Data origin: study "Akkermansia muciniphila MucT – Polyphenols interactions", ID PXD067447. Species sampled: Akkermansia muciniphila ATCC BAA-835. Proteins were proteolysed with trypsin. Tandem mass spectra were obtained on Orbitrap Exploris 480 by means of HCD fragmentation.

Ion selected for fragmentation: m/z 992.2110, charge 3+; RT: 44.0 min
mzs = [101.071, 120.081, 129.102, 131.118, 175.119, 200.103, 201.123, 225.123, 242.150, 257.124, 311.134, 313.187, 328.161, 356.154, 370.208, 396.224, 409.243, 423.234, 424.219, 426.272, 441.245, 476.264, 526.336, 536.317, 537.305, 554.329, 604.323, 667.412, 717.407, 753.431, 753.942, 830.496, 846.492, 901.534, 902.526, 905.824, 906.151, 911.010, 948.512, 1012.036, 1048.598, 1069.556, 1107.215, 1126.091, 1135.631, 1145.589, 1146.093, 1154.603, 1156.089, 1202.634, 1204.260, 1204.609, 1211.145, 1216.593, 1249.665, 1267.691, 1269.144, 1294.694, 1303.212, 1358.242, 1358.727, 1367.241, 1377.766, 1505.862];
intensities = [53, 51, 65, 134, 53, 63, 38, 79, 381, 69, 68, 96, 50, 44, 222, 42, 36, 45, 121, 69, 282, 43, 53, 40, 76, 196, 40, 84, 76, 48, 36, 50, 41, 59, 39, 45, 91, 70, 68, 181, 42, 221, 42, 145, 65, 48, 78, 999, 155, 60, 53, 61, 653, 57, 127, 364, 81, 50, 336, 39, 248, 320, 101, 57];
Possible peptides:
1) IQQALLGLDSDESVKKNSFAILQGLMR: 99%
Elemental formula: C130H220N36O41S; Calculated mass: 2973.5957 Da; Error: +5.2 ppm; Intensity explained: 85%; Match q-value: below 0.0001; From protein: Non-specific serine/threonine protein kinase (Amuc_1769, B2UMN1); Position in protein: 952-978; Protein's organism: Akkermansia muciniphila; Order not fixed by the main ion series: I1-Q2, S10-D11, S13-V14, G24-M26
Annotation: 1154.603 b_11, 1211.145 y_22++, 242.150 b_2, 1267.691 y_23++, 1303.212 y_24++, 1367.241 y_25++, 441.245 b_4, 1358.727 y_25-NH3++, 370.208 b_3, 1069.556 y_19++, 554.329 b_5, 1012.036 y_18++, 1126.091 y_20++, 1249.665 y_11, 424.219 b_4-NH3, 1377.766 y_12, 313.187 internal-QAL, 667.412 b_6, 225.123 b_2-NH3, 1146.093 y_21-NH3++, 537.305 b_5-NH3, 717.407 y_6, 911.010 y_16++, 426.272 internal-QALL, 257.124 internal-QQ, 1135.631 y_10, 200.103 internal-QA, 1202.634 y_22-NH3++, 901.534 y_8, 1505.862 y_13, 101.071 Imm-Q, 175.119 y_1, 526.336 a_5, 120.081 Imm-F, 830.496 y_7, 328.161 internal-QQA, 1294.694 y_24-NH3++, 1145.589 y_21-H2O++, 753.431 y_13++, 423.234 b_4-H2O, 476.264 y_4, 1048.598 y_9, 846.492 y_15++, 536.317 b_5-H2O, 604.323 y_5